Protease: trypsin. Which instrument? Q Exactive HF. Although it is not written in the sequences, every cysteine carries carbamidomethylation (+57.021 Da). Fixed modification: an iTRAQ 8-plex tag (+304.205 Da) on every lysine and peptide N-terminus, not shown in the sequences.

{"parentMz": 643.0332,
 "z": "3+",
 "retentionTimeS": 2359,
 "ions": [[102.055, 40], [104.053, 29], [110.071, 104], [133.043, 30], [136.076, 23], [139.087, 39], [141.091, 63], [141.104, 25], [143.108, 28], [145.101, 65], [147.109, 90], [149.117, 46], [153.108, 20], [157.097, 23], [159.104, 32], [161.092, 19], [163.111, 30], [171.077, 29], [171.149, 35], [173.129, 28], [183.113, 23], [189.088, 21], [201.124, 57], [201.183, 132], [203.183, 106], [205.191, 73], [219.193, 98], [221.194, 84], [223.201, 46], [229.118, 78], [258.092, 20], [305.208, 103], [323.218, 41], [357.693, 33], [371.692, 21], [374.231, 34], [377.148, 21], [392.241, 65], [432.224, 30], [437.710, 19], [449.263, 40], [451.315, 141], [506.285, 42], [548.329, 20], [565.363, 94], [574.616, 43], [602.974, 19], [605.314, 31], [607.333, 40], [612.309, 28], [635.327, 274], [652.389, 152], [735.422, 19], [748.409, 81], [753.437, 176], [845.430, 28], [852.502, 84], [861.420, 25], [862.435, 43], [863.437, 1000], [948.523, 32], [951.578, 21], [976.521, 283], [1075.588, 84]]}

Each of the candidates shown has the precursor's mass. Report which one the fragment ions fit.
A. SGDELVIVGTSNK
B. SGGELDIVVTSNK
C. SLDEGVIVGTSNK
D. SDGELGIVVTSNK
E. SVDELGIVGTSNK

Answer B: SGGELDIVVTSNK.

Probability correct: 99%
Ions assigned: {"863.437": "b6", "976.521": "b7", "635.327": "b4", "753.437": "y4", "652.389": "y3", "451.315": "y1", "305.208": "intact tag", "565.363": "y2", "852.502": "y5", "1075.588": "b8", "748.409": "b5", "229.118": "LD internal", "392.241": "b1", "201.124": "VT internal", "506.285": "b3", "102.055": "E immonium", "449.263": "b2", "607.333": "a4", "948.523": "a7", "171.077": "TS-H2O internal", "173.129": "VT-CO internal", "845.430": "b6-H2O", "183.113": "VT-H2O internal", "951.578": "y6", "189.088": "TS internal", "548.329": "y2-NH3", "735.422": "y4-H2O", "161.092": "TS-CO internal"}